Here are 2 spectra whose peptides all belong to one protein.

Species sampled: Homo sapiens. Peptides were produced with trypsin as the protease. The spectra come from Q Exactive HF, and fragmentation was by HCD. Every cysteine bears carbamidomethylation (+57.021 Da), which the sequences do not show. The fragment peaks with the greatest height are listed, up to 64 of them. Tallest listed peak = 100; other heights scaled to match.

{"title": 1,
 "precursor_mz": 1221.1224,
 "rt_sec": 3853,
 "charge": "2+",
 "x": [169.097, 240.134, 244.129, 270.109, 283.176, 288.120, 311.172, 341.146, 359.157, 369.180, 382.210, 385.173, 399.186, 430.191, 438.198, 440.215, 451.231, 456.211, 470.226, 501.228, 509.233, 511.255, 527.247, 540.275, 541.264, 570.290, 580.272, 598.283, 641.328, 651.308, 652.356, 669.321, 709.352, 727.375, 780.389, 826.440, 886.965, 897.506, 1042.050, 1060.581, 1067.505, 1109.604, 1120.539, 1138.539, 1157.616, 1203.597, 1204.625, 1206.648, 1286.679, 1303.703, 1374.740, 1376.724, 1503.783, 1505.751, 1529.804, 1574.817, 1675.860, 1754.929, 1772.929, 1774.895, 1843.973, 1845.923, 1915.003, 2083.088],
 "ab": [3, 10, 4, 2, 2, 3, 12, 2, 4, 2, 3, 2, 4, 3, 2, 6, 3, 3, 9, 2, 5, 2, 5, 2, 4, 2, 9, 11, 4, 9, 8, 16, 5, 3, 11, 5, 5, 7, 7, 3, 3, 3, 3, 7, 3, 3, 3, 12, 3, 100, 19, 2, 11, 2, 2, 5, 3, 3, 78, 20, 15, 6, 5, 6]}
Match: ESAAPAAAPTAEAPPPSVVTRPEPQ
How sure: 0.99
Alternatives: none found
Annotated peaks: 169.10 internal AP | 240.13 internal AAP | 244.13 y2 | 270.11 b3-H2O | 288.12 b3 | 311.17 internal AAPA | 341.15 b4-H2O | 359.16 b4 | 369.18 internal AEAP | 399.19 internal PTAE | 438.20 b5-H2O | 456.21 b5 | 470.23 y4 | 509.23 b6-H2O | 527.25 b6 | 570.29 a7 | 580.27 b7-H2O | 598.28 b7 | 641.33 a8 | 651.31 b8-H2O | 652.36 y12²⁺ | 669.32 b8 | 727.38 y6 | 826.44 y7 | 886.97 y17²⁺ | 1042.05 y21²⁺ | 1067.51 b12 | 1109.60 y10 | 1120.54 b13-H2O | 1138.54 b13 | 1206.65 y11 | 1286.68 y12-NH3 | 1303.70 y12 | 1374.74 y13 | 1503.78 y14 | 1574.82 y15 | 1675.86 y16 | 1754.93 y17-H2O | 1772.93 y17 | 1843.97 y18 | 1915.00 y19 | 2083.09 y21

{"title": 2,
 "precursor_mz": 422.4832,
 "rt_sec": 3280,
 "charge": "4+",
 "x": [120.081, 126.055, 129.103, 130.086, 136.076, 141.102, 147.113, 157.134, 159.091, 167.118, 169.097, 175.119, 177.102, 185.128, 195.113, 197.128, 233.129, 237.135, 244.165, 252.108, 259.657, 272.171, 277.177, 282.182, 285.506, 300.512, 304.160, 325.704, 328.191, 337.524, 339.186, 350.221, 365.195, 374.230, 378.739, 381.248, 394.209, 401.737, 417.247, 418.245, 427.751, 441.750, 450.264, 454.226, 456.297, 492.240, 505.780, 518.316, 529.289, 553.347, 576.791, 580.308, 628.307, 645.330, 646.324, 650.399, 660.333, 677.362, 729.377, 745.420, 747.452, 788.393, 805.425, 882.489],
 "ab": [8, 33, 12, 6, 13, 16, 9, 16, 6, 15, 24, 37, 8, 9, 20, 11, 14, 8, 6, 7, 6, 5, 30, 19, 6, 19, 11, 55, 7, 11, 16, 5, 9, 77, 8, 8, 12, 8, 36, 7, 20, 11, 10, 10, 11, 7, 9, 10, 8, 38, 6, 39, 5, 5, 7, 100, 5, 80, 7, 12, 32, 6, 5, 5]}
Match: PAIVHINHQPYLER
How sure: 0.99
Alternatives: none found
Annotated peaks: 136.08 imm Y | 141.10 a2 | 169.10 b2 | 175.12 y1 | 259.66 b5²⁺ | 282.18 b3 | 304.16 y2 | 337.52 b9³⁺ | 339.19 y5²⁺ | 350.22 internal IVH | 365.20 internal HIN | 381.25 b4 | 394.21 y6-H2O²⁺ | 417.25 y3 | 441.75 b8²⁺ | 505.78 b9²⁺ | 518.32 b5 | 576.79 y9-NH3²⁺ | 580.31 y4 | 645.33 y10-NH3²⁺ | 660.33 y5-NH3 | 677.36 y5 | 788.39 y6-NH3 | 805.43 y6 | 882.49 b8

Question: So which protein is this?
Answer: Probable ATP-dependent RNA helicase DDX17 (DDX17, Q92841).

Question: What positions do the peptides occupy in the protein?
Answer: ESAAPAAAPTAEAPPPSVVTRPEPQ (36-60), PAIVHINHQPYLER (228-241).

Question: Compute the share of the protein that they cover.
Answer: Of 729 residues, they cover 39 (5%).